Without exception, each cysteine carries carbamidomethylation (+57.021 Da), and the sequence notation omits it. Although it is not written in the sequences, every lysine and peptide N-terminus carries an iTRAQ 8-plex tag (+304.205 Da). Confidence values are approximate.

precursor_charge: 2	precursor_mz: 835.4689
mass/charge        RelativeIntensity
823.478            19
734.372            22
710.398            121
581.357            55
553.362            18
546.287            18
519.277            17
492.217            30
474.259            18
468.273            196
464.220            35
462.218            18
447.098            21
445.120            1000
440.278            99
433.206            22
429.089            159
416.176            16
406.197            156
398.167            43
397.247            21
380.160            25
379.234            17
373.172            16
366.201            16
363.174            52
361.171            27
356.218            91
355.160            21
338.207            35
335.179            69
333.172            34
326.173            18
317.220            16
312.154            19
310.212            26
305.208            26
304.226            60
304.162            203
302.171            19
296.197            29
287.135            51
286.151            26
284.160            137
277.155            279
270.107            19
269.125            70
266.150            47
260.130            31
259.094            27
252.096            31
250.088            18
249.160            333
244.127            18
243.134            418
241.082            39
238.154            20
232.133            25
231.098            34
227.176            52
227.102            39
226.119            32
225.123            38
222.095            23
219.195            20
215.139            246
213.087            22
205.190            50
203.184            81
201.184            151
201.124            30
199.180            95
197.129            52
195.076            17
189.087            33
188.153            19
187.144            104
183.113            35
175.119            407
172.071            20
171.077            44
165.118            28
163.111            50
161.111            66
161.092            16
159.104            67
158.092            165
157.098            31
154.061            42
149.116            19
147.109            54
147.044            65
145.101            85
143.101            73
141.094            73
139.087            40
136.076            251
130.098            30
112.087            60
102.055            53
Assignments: 175.119: y_1+ +R | 304.162: y_2+ +E | 433.206: y_3+ +E | 546.287: y_4+ +I | 734.372: y_6+ +ST | 468.273: b_1+ +Y | 581.357: b_2+ +L | 710.398: b_3+ +E | 823.478: b_4+ +L | 158.092: y_1-NH3+ | 286.151: y_2-H2O+ | 287.135: y_2-NH3+ | 416.176: y_3-NH3+ | 440.278: a_1+ | 553.362: a_2+ | 284.160: int. IST-H2O | 302.171: int. IST | 338.207: int. LEL-H2O | 356.218: int. LEL | 102.055: imm E | 112.087: imm R-NH3 | 136.076: imm Y | 305.208: tag ion
Candidate sequences:
* YLELISTIEER: firm
Modified residues: only the fixed ones
Elemental formula: C68[13C]7H124N17[15N]O24
Calculated monoisotopic mass: 1668.9241 Da
Mass error: -0.5 ppm
Backbone bonds with an ion: 9 of 10
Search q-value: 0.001
Protein: Intraflagellar transport protein 122 homolog (Ift122, A0ABK0LHF1)
Protein positions: 685-695
Observed mass: 1668.923 Da
Stretches of unproven order: S6-T7

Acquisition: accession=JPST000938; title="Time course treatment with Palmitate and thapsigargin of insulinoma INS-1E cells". The sample was obtained from Rattus rattus. Experimental condition: material: INS-1E insulinoma cells; strain: INS-1E. The proteins were cleaved with trypsin. How were the spectra acquired? On LTQ Orbitrap Velos, using HCD.